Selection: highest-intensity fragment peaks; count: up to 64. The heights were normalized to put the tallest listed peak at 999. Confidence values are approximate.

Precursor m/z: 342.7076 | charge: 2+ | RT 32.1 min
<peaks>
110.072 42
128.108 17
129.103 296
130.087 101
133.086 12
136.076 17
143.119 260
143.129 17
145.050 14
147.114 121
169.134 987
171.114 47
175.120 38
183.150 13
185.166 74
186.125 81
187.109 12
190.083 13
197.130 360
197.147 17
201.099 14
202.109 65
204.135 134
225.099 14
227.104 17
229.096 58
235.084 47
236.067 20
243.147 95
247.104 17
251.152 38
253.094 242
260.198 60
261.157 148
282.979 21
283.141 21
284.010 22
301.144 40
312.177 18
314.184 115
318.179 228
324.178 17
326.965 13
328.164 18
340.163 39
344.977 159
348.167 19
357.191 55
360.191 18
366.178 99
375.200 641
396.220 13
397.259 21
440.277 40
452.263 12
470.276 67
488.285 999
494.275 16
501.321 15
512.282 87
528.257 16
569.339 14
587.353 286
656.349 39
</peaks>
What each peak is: 147.11 = y1 +K | 204.14 = y2 +G | 261.16 = y3 +G | 318.18 = y4 +G | 375.20 = y5 +G | 488.29 = y6 +I | 587.35 = y7 +V | 197.13 = b2 +PV | 129.10 = y1-H2O | 130.09 = y1-NH3 | 186.13 = y2-H2O | 187.11 = y2-NH3 | 243.15 = y3-H2O | 169.13 = a2 | 143.12 = int. IG-CO | 171.11 = int. IG | 229.10 = int. GGGG
Potential peptides:
  PVIGGGGK (99%)
Modifications: none
Molecular formula: C30H53N9O9
Theoretical neutral mass: 683.3966 Da
Explained intensity: 73%
Taxon: Homo sapiens

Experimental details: Species sampled: Homo sapiens. Fragmentation by HCD.